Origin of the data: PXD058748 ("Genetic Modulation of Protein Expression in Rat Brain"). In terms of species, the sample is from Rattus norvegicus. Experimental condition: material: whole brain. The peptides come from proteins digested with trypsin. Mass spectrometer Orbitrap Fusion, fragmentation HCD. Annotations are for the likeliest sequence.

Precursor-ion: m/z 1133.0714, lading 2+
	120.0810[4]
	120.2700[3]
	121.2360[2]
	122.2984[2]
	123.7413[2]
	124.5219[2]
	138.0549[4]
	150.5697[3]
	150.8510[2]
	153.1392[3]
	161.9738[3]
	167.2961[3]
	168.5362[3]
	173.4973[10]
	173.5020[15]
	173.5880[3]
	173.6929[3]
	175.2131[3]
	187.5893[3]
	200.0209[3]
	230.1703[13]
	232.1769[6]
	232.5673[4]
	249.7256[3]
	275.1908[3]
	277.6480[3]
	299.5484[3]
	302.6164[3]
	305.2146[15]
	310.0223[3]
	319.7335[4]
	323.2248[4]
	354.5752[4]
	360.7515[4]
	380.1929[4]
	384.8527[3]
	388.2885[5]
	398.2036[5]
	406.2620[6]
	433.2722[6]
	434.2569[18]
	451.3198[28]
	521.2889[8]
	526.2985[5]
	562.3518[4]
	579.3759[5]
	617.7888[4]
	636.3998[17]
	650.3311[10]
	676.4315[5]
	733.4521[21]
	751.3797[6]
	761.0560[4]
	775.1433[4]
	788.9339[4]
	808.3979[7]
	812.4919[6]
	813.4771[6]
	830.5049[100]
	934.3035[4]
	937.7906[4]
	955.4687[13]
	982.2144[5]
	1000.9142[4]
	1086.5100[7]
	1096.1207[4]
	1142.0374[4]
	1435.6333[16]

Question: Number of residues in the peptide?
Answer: 15 residues.

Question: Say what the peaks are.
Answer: 451.3198: y1, 579.3759: y2, 636.3998: y3, 733.4521: y4, 830.5049: y5, 434.2569: b1, 521.2889: b2, 650.3311: b3, 751.3797: b4, 808.3979: b5, 955.4687: b6, 1086.5100: b7, 1435.6333: b10, 562.3518: y2-NH3, 813.4771: y5-NH3, 406.2620: a1, 380.1929: PPGQ internal, 120.0810: immonium F, 305.2146: intact tag

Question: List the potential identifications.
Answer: [+304.2071]-ESETGFMFSDPPGQK[+304.2071]
Certainty: 0.99
Competing matches: none found

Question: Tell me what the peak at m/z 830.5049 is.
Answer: m/z 830.5049, ion y5, the last 5 residues (PPGQK), charge 1+.

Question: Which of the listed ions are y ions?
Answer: y1, y2, y3, y4 and y5.

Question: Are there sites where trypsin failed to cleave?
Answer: No, none.